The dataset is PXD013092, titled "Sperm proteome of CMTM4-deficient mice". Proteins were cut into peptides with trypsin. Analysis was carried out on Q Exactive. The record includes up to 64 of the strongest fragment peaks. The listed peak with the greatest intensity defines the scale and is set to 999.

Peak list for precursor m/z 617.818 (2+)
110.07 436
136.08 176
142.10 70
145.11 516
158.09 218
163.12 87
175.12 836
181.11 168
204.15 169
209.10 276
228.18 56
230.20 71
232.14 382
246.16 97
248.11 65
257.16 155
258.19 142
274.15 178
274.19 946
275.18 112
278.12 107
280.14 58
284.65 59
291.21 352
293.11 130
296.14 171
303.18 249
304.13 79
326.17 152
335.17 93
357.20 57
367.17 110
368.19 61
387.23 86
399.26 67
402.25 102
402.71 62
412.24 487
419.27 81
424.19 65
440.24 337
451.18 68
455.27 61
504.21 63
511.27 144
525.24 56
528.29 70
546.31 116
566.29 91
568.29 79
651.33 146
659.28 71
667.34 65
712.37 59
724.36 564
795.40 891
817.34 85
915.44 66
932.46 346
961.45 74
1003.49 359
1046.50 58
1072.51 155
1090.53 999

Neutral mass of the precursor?
1233.621 Da, from (m/z − 1.00728) × 2.

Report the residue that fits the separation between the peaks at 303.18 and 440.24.
Measured gap 137.06 versus residue mass 137.06: a match to histidine (H).

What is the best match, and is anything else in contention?
  (itraq4)-SAHAGTYEVR | 99%

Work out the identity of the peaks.
110.07 -> imm(H); 136.08 -> imm(Y); 145.11 -> cleaved tag; 158.09 -> y1-NH3; 175.12 -> y1; 181.11 -> int AH-CO; 204.15 -> a1; 209.10 -> int AH; 232.14 -> b1; 257.16 -> y2-NH3; 274.19 -> y2; 275.18 -> a2; 280.14 -> int AHA; 284.65 -> b5²⁺; 293.11 -> int YE; 303.18 -> b2; 326.17 -> b6-H2O²⁺; 335.17 -> b6²⁺; 367.17 -> int HAGT; 412.24 -> a3; 440.24 -> b3; 451.18 -> int GTYE; 511.27 -> b4; 566.29 -> y4; 568.29 -> b5; 651.33 -> b6-H2O; 667.34 -> y5; 724.36 -> y6; 795.40 -> y7; 915.44 -> y8-NH3; 932.46 -> y8; 961.45 -> b8; 1003.49 -> y9

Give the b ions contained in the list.
b1, b2, b3, b4, b5, b6 and b8.